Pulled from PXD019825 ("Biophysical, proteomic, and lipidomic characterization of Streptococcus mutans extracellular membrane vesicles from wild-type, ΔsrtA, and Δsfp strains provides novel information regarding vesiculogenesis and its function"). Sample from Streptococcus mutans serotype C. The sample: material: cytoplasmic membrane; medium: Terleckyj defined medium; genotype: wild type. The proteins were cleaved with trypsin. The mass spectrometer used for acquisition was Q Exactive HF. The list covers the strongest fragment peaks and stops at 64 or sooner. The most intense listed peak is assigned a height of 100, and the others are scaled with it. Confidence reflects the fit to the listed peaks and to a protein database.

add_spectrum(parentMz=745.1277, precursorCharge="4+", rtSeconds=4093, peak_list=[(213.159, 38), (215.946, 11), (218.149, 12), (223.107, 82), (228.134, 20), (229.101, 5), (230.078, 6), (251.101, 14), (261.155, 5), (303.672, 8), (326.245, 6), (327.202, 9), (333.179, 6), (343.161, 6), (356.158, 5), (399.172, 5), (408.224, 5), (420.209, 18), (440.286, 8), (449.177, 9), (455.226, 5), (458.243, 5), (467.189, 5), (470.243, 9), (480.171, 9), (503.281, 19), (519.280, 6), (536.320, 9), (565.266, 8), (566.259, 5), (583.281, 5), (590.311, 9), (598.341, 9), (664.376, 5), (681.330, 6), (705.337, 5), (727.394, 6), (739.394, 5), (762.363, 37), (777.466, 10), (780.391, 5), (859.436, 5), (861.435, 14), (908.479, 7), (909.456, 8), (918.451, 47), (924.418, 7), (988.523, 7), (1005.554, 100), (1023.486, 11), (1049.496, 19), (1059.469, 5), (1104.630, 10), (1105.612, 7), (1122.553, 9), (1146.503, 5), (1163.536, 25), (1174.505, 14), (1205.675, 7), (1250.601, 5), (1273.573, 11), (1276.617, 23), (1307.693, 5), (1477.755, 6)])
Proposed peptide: SYNDIAGHSTQVVQGNTTVPMLQKFNK
Probability: 0.99
Modifications: none
Formula: C129H205N37O42S
Calculated mass: 2976.4764 Da
Bond coverage: 13 of 26
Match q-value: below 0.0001
Protein match: Amino acid ABC transporter substrate-binding protein (IGS65_008915, A0AAX1K2E1)
Protein positions: 130-156
Organism: Streptococcus mutans
Precursor neutral mass: 2976.482 Da
Order not shown by the fragments: S1-Y2, N3-D4, I5-Q11, V13-Q14, G15-T17, P20-M21, N26-K27
Matched peaks: a2 = 223.11, int(QV) = 228.13, int(PM) = 229.10, int(ND) = 230.08, b2 = 251.10, y2 = 261.16, int(QVV) = 327.20, int(NDI) = 343.16, y3 = 408.22, int(PMLQ) = 470.24, b4 = 480.17, y8++ = 503.28, y4 = 536.32, int(PMLQK) = 598.34, y5 = 664.38, y13++ = 739.39, y6 = 777.47, y8-NH3 = 988.52, y8 = 1005.55, y9 = 1104.63, b11 = 1174.51, y10 = 1205.68, b12 = 1273.57, b24-H2O++ = 1276.62